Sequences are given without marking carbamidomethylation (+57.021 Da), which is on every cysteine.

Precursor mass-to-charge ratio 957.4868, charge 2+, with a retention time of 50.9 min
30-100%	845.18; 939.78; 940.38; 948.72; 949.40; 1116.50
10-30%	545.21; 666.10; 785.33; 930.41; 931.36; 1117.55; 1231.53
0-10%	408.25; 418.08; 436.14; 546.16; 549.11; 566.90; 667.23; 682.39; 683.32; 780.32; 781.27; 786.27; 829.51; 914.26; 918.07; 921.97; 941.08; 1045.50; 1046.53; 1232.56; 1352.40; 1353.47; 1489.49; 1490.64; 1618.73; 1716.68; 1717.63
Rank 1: QPGTSLVDADTFHHQVR[Label:13C(6)], 99%
Modified residues: a heavy SILAC label on R17; Chemical formula: C76[13C]6H126N26O27; Monoisotopic mass: 1912.9487 Da; Error: +5.4 ppm; Explained intensity: 62%; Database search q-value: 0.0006; Observed mass: 1912.959 Da; Residues the ladder does not order: Q1-P2, G3-L6, Q15-R17
Matched peaks:
| m/z | ion |
|---|---|
| 408.25 | y3 |
| 545.21 | y4 |
| 682.39 | y5 |
| 829.51 | y6 |
| 930.41 | y7 |
| 1045.50 | y8 |
| 1116.50 | y9 |
| 1231.53 | y10 |
| 666.10 | y11 2+ |
| 845.18 | y15 2+ |
| 683.32 | b7 |
| 1232.56 | b12 |
| 780.32 | b8-H2O |
| 1489.49 | b14-NH3 |
| 1716.68 | b16-NH3 |
| 948.72 | precursor-H2O 2+ |
| 949.40 | precursor-NH3 2+ |
| 546.16 | y4 13C |
| 931.36 | y7 13C |
| 1046.53 | y8 13C |
| 1117.55 | y9 13C |
| 1490.64 | b14-NH3 13C |

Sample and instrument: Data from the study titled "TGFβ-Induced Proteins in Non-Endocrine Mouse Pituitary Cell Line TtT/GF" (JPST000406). Origin (species): Mus musculus. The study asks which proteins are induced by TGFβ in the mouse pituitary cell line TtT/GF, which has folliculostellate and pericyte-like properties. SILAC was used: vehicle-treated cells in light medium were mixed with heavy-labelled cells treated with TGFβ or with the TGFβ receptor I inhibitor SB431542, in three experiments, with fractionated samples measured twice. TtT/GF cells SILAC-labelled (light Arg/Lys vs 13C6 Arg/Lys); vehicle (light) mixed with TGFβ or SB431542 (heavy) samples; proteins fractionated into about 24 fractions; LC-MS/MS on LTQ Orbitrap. Sample details: strain: TtT/GF; material: cultured cells; silac mix: vehicle (light) and SB431542 TGFβ receptor I inhibitor (heavy); fraction: fraction 13. The protease used was trypsin. MS/MS acquired on LTQ Orbitrap. Fragment masses are of low resolution, good to about 0.5 m/z.